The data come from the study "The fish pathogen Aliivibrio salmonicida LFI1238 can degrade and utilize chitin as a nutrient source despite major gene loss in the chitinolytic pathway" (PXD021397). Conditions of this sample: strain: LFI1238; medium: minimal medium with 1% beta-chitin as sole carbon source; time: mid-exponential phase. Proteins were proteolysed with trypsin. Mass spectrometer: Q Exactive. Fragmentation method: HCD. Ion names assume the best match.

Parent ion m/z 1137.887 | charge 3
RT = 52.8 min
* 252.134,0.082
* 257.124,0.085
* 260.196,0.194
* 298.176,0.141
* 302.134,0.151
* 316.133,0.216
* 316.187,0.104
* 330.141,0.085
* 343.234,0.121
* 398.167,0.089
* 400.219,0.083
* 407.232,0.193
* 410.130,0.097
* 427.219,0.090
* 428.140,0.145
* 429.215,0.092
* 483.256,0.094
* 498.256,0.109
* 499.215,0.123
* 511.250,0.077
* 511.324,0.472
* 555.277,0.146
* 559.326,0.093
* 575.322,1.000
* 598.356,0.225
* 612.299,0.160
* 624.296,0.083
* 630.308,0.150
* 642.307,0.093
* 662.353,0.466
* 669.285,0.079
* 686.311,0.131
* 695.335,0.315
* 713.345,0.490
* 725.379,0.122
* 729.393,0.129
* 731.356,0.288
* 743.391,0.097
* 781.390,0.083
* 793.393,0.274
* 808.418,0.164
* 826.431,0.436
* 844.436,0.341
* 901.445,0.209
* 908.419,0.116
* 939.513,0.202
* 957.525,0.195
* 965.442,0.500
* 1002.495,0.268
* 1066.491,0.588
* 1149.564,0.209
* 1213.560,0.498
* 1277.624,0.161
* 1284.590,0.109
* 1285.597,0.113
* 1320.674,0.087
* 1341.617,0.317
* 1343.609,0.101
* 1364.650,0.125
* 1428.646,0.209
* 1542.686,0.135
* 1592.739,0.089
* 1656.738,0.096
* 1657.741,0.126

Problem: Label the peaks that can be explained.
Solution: 260.196 y2 +LK, 407.232 y3 +M[Oxidation], 575.322 y5 +PA, 662.353 y6 +S, 793.393 y7 +M, 908.419 y8 +D, 965.442 y9 +G, 1066.491 y10 +T, 1213.560 y11 +F, 1284.590 y12 +A, 1341.617 y13 +G, 1428.646 y14 +S, 1542.686 y15 +N, 1656.738 y16 +N, 316.187 b3 +TLT, 731.356 b8, 844.436 b9 +I, 957.525 b10 +I, 343.234 y3-64, 511.324 y5-64, 598.356 y6-64, 729.393 y7-64, 901.445 y9-64, 1002.495 y10-64, 1149.564 y11-64, 1277.624 y13-64, 1364.650 y14-64, 1592.739 y16-64, 298.176 b3-18, 427.219 b4-18, 498.256 b5-18, 555.277 b6-18, 642.307 b7-18, 713.345 b8-18, 826.431 b9-18, 939.513 b10-18, 257.124 GAQ internal, 302.134 TEA internal, 316.133 MSP internal, 330.141 QNS internal, 429.215 PAM[Oxidation]L internal, 1285.597 y12 13C, 1657.741 y16 13C

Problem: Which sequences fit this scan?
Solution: TLTEAGSAIILGAQNSDLNNSGAFTGDMSPAM[Oxidation]LK (confident, 99%)